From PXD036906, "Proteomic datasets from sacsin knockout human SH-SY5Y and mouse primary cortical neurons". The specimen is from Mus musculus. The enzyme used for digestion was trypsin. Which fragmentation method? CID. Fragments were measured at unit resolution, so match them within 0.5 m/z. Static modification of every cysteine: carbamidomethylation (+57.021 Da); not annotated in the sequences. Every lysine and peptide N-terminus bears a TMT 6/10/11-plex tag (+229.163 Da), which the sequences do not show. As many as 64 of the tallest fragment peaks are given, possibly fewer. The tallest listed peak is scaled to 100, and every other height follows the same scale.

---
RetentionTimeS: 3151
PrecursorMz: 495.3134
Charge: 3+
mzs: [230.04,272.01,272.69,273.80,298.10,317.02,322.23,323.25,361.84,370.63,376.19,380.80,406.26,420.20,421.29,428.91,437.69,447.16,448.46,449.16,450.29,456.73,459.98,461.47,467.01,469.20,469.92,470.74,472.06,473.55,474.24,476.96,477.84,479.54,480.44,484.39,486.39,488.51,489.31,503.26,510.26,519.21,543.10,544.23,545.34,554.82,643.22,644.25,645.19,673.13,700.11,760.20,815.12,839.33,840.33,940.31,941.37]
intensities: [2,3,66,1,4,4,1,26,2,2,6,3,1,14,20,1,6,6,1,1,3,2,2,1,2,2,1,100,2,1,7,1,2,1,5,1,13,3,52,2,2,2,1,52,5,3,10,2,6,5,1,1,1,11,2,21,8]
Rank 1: VNLSPVTPAK
How sure: confident, 99%
Modified residues: only the fixed ones; Molecular formula: C62[13C]8H120N14[15N]2O18; Error: +0.5 ppm; Explained intensity: 81%; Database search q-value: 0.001; Protein match: Capping protein-inhibiting regulator of actin dynamics (Cracd, Q5PR69); Species: Mus musculus; Neutral mass: 1482.918 Da; Order not shown by the fragments: V1-S4, P5-V6
Ions assigned:
ion	m/z
y3^2+	272.69
y4^2+	323.25
y1	376.19
b6^2+	420.20
y6^2+	421.29
y2	447.16
b7^2+	470.74
prec-H2O^3+	489.31
b8-H2O^2+	510.26
y3	544.23
y3 M+1	545.34
b9^2+	554.82
b4	643.22
b4 M+1	644.25
y4	645.19
b6	839.33
b6 M+1	840.33
b7	940.31
b7 M+1	941.37